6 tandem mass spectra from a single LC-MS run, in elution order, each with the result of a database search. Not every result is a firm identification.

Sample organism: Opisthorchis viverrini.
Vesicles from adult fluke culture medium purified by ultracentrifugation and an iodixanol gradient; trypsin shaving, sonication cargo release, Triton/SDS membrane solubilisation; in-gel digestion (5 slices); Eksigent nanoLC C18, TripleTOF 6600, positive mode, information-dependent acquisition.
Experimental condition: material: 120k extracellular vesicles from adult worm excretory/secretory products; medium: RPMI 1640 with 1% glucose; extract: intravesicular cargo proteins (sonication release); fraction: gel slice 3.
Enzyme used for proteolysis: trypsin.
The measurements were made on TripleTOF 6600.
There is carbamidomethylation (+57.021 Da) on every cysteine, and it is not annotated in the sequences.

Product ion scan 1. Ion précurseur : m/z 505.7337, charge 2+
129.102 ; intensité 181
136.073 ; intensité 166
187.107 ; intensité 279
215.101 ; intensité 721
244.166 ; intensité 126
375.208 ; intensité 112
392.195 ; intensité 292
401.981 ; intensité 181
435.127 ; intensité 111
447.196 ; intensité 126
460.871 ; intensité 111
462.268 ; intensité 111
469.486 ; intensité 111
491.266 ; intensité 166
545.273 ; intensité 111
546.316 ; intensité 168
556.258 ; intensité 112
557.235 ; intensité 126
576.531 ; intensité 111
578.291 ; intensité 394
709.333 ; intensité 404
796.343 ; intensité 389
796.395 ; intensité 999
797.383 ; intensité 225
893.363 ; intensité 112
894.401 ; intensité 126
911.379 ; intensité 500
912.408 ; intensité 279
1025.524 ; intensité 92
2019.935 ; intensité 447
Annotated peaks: 129.10: y1-H2O; 187.11: a2; 215.10: b2; 392.20: y4; 447.20: y9-H2O++; 491.27: y5; 578.29: y6; 709.33: y7; 796.34: y8; 893.36: y9-H2O; 911.38: y9
Plausible peptides: {"VDSMSVGGMK": "99%"}
Molecular formula: C40H71N11O15S2; Precursor error: -4.4 ppm; Measured neutral mass: 1009.453 Da

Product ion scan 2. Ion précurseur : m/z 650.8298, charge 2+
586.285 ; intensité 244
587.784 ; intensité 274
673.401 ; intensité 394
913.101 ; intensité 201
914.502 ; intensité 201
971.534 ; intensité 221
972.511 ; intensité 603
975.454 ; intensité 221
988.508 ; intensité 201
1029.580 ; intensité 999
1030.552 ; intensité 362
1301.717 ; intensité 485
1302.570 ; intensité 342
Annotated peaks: -
Plausible peptides: {"SPSQDITKDGPR": "60%"}
Measured neutral mass: 1299.645 Da

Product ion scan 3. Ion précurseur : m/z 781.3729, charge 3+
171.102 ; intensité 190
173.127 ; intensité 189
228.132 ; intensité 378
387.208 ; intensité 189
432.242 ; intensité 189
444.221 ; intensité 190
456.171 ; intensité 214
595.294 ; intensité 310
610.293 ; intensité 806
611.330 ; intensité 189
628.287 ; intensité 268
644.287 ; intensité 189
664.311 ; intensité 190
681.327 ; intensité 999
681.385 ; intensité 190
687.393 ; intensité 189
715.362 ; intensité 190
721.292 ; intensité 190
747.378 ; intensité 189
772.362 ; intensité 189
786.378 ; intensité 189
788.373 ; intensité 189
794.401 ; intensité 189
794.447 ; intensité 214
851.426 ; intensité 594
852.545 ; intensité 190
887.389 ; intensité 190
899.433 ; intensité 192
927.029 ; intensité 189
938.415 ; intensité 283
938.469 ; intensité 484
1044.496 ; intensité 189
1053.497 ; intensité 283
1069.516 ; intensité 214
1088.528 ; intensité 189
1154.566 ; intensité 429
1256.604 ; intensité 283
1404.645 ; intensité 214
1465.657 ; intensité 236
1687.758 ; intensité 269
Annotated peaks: 228.13: b3; 610.29: y5; 628.29: b7; 664.31: y6-NH3; 681.33: y6; 786.38: b9; 794.40: y7; 851.43: y8; 887.39: b10; 899.43: y18-H2O++; 938.47: y9; 1053.50: y10; 1069.52: b12-H2O; 1154.57: y11; 1404.65: b15
Plausible peptides: {"VGAPSDTSATSLTTDSGIAGNTYR": "90%"}
Molecular formula: C96H156N28O40; Precursor error: -2.8 ppm; Measured neutral mass: 2341.097 Da

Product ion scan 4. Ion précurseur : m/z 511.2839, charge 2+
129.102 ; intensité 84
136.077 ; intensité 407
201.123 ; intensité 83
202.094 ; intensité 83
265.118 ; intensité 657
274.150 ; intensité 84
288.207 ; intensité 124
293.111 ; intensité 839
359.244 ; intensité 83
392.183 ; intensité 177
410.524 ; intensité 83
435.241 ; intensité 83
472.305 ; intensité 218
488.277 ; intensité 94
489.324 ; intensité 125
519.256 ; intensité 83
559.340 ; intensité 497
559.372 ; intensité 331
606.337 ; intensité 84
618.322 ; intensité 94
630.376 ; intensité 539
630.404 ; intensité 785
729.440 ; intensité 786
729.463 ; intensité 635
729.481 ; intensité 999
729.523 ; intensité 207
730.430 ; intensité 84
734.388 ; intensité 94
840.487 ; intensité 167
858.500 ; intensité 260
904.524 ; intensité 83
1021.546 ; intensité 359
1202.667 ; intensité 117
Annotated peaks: 136.08: immonium Y; 201.12: internal SL; 265.12: a2; 288.21: y2; 293.11: b2; 359.24: y3; 392.18: b3; 559.37: y5; 630.40: y6; 729.46: y7; 734.39: b7; 840.49: y8-H2O; 858.50: y8
Plausible peptides: {"YEVASLALR": "99%"}
Molecular formula: C46H76N12O14; Precursor error: -7.0 ppm; Measured neutral mass: 1020.553 Da

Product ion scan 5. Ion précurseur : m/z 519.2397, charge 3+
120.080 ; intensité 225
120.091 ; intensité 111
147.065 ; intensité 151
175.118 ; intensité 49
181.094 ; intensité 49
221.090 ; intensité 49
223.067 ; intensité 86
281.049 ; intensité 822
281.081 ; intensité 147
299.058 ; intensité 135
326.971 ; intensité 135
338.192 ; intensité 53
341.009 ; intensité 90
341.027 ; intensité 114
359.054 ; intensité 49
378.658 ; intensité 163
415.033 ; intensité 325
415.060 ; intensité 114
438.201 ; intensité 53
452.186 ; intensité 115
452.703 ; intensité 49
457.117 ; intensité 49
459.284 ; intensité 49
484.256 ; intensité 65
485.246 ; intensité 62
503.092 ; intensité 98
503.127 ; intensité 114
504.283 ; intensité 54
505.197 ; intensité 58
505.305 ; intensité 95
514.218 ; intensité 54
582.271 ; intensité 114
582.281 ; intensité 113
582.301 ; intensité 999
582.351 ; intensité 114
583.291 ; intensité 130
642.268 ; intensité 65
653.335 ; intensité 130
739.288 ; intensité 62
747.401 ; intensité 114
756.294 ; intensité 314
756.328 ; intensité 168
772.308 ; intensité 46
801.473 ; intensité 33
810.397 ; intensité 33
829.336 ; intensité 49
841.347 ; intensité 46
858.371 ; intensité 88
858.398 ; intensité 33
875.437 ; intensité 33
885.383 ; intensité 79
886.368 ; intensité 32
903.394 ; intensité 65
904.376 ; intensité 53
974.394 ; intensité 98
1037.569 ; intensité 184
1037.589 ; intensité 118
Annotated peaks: 120.08: immonium F; 175.12: y1; 338.19: y2; 378.66: b6++; 452.19: b7++; 485.25: y3; 505.20: internal FDQN; 514.22: b4; 582.30: y4; 642.27: b5; 653.34: y5; 739.29: b6-NH3; 756.29: b6; 885.38: b7-H2O; 886.37: b7-NH3; 903.39: b7; 974.39: b8
Plausible peptides: {"NHFDQNFAPFYR": "99%"}
Molecular formula: C73H94N20O19; Precursor error: -2.0 ppm; Measured neutral mass: 1554.697 Da

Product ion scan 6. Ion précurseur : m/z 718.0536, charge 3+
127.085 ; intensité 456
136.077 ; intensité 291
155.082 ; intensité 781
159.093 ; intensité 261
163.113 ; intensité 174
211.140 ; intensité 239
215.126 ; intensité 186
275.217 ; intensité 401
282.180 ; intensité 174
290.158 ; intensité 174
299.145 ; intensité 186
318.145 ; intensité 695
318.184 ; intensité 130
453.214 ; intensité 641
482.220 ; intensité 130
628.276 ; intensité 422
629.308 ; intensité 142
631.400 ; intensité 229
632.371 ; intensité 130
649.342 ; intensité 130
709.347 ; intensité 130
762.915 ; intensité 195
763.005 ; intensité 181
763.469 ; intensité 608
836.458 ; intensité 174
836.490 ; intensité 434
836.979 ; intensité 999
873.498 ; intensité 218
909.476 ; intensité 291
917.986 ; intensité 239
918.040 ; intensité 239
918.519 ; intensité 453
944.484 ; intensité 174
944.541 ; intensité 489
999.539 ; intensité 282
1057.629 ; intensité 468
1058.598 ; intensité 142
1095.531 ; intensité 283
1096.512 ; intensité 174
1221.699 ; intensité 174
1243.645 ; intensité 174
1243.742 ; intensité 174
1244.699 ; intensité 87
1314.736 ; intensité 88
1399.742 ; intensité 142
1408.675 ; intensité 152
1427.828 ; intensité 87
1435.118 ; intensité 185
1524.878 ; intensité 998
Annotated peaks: 127.09: a2; 136.08: immonium Y; 155.08: b2; 159.09: immonium W; 211.14: internal PL; 282.18: internal PLA; 290.16: a3; 318.15: b3; 628.28: b5; 836.49: y15++; 873.50: y8; 909.48: b8; 917.99: y16++; 944.54: y9; 999.54: y17++; 1057.63: y10; 1095.53: b9; 1243.74: y11; 1314.74: y12; 1408.68: b12; 1427.83: y13; 1524.88: y14
Plausible peptides: {"GPYYFPLAWIAEIAVADKK": "99%"}
Molecular formula: C106H154N22O26; Precursor error: -0.7 ppm; Measured neutral mass: 2151.139 Da